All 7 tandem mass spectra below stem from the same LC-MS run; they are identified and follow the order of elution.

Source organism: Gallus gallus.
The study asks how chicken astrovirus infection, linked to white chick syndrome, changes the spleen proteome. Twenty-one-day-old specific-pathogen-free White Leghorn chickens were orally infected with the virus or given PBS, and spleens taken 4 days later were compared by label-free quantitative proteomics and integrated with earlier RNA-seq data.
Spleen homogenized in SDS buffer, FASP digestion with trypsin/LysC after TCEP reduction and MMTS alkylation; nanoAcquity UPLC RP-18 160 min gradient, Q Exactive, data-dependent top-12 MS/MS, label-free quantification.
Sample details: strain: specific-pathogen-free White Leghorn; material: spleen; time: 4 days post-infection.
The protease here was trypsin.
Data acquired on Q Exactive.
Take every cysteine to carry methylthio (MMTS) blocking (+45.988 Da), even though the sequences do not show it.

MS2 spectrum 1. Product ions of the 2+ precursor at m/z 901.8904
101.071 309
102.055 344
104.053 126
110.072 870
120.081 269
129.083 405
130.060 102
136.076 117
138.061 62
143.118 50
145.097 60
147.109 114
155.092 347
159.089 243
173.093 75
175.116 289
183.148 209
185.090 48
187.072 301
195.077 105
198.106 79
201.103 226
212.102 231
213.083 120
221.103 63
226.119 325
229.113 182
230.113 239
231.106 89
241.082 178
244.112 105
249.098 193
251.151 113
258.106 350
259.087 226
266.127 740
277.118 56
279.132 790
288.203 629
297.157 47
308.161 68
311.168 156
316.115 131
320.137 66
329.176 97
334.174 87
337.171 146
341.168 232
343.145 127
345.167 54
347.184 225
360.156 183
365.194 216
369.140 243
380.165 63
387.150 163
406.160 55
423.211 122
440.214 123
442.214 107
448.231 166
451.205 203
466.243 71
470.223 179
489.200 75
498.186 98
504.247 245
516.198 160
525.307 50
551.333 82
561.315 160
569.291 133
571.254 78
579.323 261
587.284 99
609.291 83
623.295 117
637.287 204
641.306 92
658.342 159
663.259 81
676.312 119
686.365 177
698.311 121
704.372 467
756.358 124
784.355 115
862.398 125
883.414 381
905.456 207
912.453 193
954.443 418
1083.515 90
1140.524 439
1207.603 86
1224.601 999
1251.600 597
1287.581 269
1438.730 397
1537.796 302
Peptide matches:
1. AGEEEFWANQHPQPY (99%)
Modifications: none
Elemental formula: C82H107N21O26
Monoisotopic mass: 1801.7696 Da
Share of listed intensity explained: 32%
Bond coverage: 9 of 14
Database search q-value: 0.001
Protein match: NADH dehydrogenase [ubiquinone] 1 beta subcomplex subunit 9 (NDUFB9, A0A1D5PNM0)
Ions assigned: 279.132 y2, 504.247 y4, 641.306 y5, 883.414 y7, 442.214 y7 2+, 954.443 y8, 1140.524 y9, 1287.581 y10, 258.106 b3, 387.150 b4, 516.198 b5, 663.259 b6, 369.140 b4-H2O, 498.186 b5-H2O, 101.071 a2, 230.113 a3, 316.115 int. GEE, 406.160 int. EEF, 451.205 int. ANQH, 102.055 Imm-E, 110.072 Imm-H, 120.081 Imm-F, 136.076 Imm-Y, 159.089 Imm-W

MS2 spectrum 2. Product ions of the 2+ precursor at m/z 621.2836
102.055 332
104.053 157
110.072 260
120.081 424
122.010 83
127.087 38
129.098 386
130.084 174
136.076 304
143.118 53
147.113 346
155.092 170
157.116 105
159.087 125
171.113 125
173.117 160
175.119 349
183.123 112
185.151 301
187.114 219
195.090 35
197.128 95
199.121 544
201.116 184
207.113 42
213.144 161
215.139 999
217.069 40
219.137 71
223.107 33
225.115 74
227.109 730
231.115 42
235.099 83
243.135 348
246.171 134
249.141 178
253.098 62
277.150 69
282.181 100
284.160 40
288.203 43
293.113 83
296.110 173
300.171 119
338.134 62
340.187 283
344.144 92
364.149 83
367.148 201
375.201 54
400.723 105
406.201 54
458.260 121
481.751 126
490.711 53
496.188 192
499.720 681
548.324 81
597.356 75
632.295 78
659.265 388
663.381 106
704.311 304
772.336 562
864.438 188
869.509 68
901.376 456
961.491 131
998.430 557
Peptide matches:
1. LEPELYEACK with an M+1 precursor (99%)
Modifications: only the fixed ones
Elemental formula: C54H85N11O18S2
Monoisotopic mass: 1239.5515 Da
Share of listed intensity explained: 43%
Bond coverage: 7 of 9
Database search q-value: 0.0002
Protein match: Golgi apparatus protein 1 (GLG1, Q02391)
Ions assigned: 147.113 y1, 296.110 y2, 367.148 y3, 496.188 y4, 772.336 y6, 901.376 y7, 998.430 y8, 499.720 y8 2+, 243.135 b2, 340.187 b3, 130.084 y1-NH3, 490.711 y8-H2O 2+, 215.139 a2, 293.113 int. YE, 364.149 int. YEA, 632.295 int. PELYE, 102.055 Imm-E, 136.076 Imm-Y

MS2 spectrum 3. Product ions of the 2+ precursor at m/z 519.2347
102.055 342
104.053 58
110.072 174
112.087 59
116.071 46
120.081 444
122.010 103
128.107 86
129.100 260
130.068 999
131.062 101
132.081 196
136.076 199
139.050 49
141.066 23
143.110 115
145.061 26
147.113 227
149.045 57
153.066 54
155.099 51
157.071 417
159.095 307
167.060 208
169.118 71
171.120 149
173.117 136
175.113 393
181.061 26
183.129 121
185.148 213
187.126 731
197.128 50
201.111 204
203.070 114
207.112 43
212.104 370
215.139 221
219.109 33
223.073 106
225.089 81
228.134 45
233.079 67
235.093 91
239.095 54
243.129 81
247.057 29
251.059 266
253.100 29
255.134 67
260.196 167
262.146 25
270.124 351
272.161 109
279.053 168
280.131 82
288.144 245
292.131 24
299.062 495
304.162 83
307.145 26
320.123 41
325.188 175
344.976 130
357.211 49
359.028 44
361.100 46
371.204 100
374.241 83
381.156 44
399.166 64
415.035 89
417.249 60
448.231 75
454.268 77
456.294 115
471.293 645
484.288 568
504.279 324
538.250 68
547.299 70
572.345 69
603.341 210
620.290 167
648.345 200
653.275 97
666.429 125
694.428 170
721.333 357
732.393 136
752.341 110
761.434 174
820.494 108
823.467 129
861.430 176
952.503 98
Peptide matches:
1. EWTCPNLK with an M+1 precursor (90%)
Modifications: only the fixed ones
Elemental formula: C45H69N11O13S2
Monoisotopic mass: 1035.4518 Da
Share of listed intensity explained: 14%
Bond coverage: 6 of 7
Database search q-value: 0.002
Protein match: Family with sequence similarity 120 member C (FAM120C, A0A8V1AA09)
Ions assigned: 147.113 y1, 260.196 y2, 374.241 y3, 471.293 y4, 620.290 y5, 721.333 y6, 357.211 y3-NH3, 454.268 y4-NH3, 399.166 b3-H2O, 102.055 a1

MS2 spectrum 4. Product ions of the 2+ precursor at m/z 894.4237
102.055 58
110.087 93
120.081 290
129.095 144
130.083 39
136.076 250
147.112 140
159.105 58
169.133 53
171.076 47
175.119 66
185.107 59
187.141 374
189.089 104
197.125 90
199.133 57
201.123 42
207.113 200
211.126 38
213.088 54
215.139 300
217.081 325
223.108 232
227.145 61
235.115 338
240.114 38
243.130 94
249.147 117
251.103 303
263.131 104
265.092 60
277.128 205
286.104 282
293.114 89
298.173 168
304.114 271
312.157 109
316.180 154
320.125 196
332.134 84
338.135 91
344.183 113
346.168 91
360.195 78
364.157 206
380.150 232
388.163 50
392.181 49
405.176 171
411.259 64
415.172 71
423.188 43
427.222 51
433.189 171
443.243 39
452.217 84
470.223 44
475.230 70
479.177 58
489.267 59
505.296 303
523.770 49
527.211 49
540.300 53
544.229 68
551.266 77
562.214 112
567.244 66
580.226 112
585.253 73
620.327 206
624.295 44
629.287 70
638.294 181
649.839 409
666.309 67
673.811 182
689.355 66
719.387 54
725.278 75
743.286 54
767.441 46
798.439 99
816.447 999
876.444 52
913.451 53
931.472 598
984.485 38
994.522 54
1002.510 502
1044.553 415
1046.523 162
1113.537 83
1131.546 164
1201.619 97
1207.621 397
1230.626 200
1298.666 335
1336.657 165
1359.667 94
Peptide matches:
1. TDSFEYIDPVDGTVTK with an M+1 precursor (99%)
Modifications: none
Elemental formula: C79H119N17O30
Monoisotopic mass: 1785.8309 Da
Share of listed intensity explained: 39%
Bond coverage: 11 of 15
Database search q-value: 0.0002
Protein match: Phosphoglucomutase 5 (PGM5, A0A8V0YJR4)
Ions assigned: 147.112 y1, 505.296 y5, 620.327 y6, 719.387 y7, 816.447 y8, 931.472 y9, 1044.553 y10, 1207.621 y11, 1336.657 y12, 217.081 b2, 304.114 b3, 580.226 b5, 743.286 b6, 798.439 y8-H2O, 913.451 y9-H2O, 286.104 b3-H2O, 562.214 b5-H2O, 725.278 b6-H2O, 189.089 a2, 312.157 int. DPV, 392.181 int. YID, 470.223 int. PVDGT, 479.177 int. DSFE, 527.211 int. SFEY, 102.055 Imm-E, 120.081 Imm-F, 136.076 Imm-Y

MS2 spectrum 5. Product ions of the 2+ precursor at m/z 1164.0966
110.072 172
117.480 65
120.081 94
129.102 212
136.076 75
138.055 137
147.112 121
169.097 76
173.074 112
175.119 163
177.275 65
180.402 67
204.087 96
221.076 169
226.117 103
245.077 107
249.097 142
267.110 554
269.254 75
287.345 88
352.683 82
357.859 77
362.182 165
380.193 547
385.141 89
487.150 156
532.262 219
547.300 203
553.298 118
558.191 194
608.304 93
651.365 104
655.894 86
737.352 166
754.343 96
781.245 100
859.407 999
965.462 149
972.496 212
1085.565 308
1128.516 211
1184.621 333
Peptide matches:
1. EHLIDELDYILLPTEGWNR with an M+1 precursor (99%)
Modifications: none
Elemental formula: C106H160N26O33
Monoisotopic mass: 2325.1641 Da
Share of listed intensity explained: 58%
Bond coverage: 11 of 18
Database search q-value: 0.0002
Ions assigned: 175.119 y1, 532.262 y4, 859.407 y7, 972.496 y8, 1085.565 y9, 267.110 b2, 380.193 b3, 608.304 b5, 737.352 b6, 965.462 b8, 1128.516 b9, 249.097 b2-H2O, 362.182 b3-H2O, 245.077 int. DE, 110.072 Imm-H, 136.076 Imm-Y

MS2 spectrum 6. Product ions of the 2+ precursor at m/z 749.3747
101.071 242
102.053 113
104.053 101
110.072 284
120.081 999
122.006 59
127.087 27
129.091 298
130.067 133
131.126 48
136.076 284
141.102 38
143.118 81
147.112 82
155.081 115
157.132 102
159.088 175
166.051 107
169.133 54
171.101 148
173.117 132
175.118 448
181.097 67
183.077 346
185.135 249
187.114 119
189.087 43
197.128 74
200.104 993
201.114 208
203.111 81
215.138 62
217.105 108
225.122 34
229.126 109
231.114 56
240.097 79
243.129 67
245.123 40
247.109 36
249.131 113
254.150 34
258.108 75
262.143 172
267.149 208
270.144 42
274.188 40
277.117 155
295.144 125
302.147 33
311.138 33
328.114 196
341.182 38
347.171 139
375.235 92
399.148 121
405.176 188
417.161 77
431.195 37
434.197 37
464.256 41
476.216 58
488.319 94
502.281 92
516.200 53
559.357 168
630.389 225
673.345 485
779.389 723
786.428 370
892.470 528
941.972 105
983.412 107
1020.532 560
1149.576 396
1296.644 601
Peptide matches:
1. AQFEQLCAALLSR with an M+2 precursor (99%)
Modifications: only the fixed ones
Elemental formula: C64H106N18O19S2
Monoisotopic mass: 1494.7323 Da
Share of listed intensity explained: 53%
Bond coverage: 10 of 12
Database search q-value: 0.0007
Ions assigned: 175.118 y1, 375.235 y3, 488.319 y4, 559.357 y5, 630.389 y6, 779.389 y7, 892.470 y8, 1020.532 y9, 1149.576 y10, 1296.644 y11, 200.104 b2, 347.171 b3, 476.216 b4, 245.123 y2-NH3, 183.077 b2-NH3, 240.097 int. EQ-H2O, 258.108 int. EQ, 277.117 int. FE, 405.176 int. QFE, 101.071 Imm-Q, 120.081 Imm-F

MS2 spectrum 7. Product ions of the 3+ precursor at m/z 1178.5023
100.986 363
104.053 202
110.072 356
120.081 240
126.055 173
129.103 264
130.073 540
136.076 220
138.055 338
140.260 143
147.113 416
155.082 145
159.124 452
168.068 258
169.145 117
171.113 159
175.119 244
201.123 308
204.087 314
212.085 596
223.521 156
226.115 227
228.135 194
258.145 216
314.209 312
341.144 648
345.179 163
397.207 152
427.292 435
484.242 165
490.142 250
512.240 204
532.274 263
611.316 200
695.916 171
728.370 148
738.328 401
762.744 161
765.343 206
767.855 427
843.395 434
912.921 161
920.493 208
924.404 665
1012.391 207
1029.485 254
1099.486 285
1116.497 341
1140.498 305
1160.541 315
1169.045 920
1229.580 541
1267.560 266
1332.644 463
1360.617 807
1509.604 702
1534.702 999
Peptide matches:
1. RVETNQDWSLMCPNECPGLDEVWGEEFEK with an M+1 precursor (85%)
2. something unlisted (15%)
Modifications: only the fixed ones
Elemental formula: C150H222N38O51S5
Monoisotopic mass: 3531.4550 Da
Share of listed intensity explained: 50%
Bond coverage: 13 of 28
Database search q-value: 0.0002
Ions assigned: 147.113 y1, 738.328 y6, 924.404 y7, 512.240 y8 2+, 1267.560 y10, 1534.702 y13, 767.855 y13 2+, 728.370 b6, 843.395 b7, 1029.485 b8, 1116.497 b9, 1229.580 b10, 1360.617 b11, 1509.604 b12, 129.103 y1-H2O, 258.145 y2-H2O, 120.081 b2-NH3 2+, 1099.486 b9-NH3, 155.082 int. PG, 171.113 int. GL, 201.123 int. SL, 341.144 int. PNE, 490.142 int. CPNE, 104.053 Imm-M